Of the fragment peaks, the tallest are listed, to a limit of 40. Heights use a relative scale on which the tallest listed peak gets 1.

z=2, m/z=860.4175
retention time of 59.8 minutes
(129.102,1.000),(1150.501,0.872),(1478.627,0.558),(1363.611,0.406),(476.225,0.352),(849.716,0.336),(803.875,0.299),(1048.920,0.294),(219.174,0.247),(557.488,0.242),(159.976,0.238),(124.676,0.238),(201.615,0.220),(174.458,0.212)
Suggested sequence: IKDNVSTSNGLDWDR
Chance of being right: 0.90
Close rivals: none found
Elemental formula: C72H114N22O27
Monoisotopic mass: 1718.8224 Da
Precursor mass error: -1.1 ppm
Intensity explained: 45%
Backbone bonds with an ion: 5 of 14
Protein's organism: Bacillus atrophaeus
Observed mass: 1718.820 Da
Order taken from the database: N4-V5, S6-D12, W13-R15
Assigned peaks: 476.225 = y3 | 803.875 = y14++ | 1150.501 = y10 | 1363.611 = y12 | 1478.627 = y13

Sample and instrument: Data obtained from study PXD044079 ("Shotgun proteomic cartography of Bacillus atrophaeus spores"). The sample was sourced from Bacillus atrophaeus ATCC 9372. Sample conditions: strain: ATCC 9372; material: spores; extract: SDS-PAGE single band, trypsin digest. Cleaved with trypsin. MS instrument: Q Exactive HF.